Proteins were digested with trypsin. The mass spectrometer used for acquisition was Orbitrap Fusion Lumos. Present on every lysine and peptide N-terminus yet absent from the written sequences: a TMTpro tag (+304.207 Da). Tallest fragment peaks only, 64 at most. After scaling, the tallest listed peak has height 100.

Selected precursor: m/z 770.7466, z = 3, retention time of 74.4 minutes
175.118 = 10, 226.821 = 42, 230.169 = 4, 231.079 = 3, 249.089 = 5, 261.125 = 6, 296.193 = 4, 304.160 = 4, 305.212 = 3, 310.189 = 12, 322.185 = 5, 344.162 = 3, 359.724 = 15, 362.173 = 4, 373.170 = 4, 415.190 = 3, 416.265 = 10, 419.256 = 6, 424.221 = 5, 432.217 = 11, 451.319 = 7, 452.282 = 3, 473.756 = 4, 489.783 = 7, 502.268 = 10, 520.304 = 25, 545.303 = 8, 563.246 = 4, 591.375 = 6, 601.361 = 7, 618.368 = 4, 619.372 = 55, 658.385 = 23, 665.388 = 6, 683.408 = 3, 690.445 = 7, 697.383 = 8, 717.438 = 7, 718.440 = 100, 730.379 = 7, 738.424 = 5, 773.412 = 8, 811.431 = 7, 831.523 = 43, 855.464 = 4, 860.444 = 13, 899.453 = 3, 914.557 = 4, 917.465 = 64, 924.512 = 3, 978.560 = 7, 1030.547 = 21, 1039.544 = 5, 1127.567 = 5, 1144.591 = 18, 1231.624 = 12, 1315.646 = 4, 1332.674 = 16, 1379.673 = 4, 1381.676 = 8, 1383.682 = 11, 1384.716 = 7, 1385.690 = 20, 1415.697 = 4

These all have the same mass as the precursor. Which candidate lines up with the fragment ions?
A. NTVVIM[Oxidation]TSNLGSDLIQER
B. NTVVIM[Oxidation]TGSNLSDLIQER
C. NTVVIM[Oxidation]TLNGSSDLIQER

Final answer: A, NTVVIM[Oxidation]TSNLGSDLIQER.

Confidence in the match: 0.99
Explained peaks: 175.118 [y1], 231.079 [internal-M[Oxidation]T-H2O], 249.089 [internal-M[Oxidation]T], 261.125 [internal-IM[Oxidation]], 304.160 [y2], 305.212 [intact tag], 344.162 [internal-IM[Oxidation]T-H2O], 362.173 [internal-IM[Oxidation]T], 373.170 [internal-LGSD], 415.190 [y3-NH3], 419.256 [b1], 432.217 [y3], 520.304 [b2], 545.303 [y4], 591.375 [a3], 601.361 [b3-H2O], 619.372 [b3], 658.385 [y5], 690.445 [a4], 718.440 [b4], 773.412 [y6], 831.523 [b5], 860.444 [y7], 899.453 [y8-H2O], 914.557 [b6-CH4SO], 917.465 [y8], 978.560 [b6], 1030.547 [y9], 1127.567 [y10-NH3], 1144.591 [y10], 1231.624 [y11], 1315.646 [y12-NH3], 1332.674 [y12]